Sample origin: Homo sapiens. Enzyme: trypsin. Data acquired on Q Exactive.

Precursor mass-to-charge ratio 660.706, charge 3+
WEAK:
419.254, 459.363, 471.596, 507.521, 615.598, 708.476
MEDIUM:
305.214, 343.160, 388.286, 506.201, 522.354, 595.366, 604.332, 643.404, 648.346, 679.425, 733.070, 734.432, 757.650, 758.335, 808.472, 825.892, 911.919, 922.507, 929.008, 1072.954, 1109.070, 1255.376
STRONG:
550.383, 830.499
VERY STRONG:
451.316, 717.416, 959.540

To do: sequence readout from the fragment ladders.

The precursor ion (m/z 660.706, charge 3+) has a neutral mass of 1979.096 Da.

y series, read from the C-terminus, starting from water plus a proton (19.018):
y1 451.316: +432.298 = K(+304.21)
y2 550.383: +99.067 = V
y3 679.425: +129.042 = E
y4 808.472: +129.047 = E
y5 922.507: +114.035 = N
Final y -> MH+: 1057.60 = an unassigned stretch

b ions read from the N-terminal end; the starting point is a proton (1.007):
b1 419.254: +418.247 = N with the terminal +304.21
b3 604.332: +185.078 = a gap, perhaps A + N, or G + Q
b4 717.416: +113.084 = L/I
b5 830.499: +113.083 = L/I
b6 959.540: +129.041 = E

Given the precursor mass, the b ion at 959.540 and the y ion at 922.507 break bonds that are 99.06 apart: V

Reading, N- to C-terminus: [TMTpro]-N<gap 185.078>LLEVNEEVK[TMTpro] (unresolved stretches are given as masses). Leu and Ile weigh the same, so both are written L.

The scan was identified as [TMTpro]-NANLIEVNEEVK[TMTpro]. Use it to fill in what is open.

The gap of 185.078 is AN, calculated 185.080.
The whole peptide comes to 1979.118 Da, against 1979.096 measured.

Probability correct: 0.90
Peak assignments: 451.316 is y1 | 550.383 is y2 | 679.425 is y3 | 808.472 is y4 | 922.507 is y5 | 419.254 is b1 | 604.332 is b3 | 717.416 is b4 | 830.499 is b5 | 959.540 is b6 | 343.160 is EVN internal | 305.214 is whole tag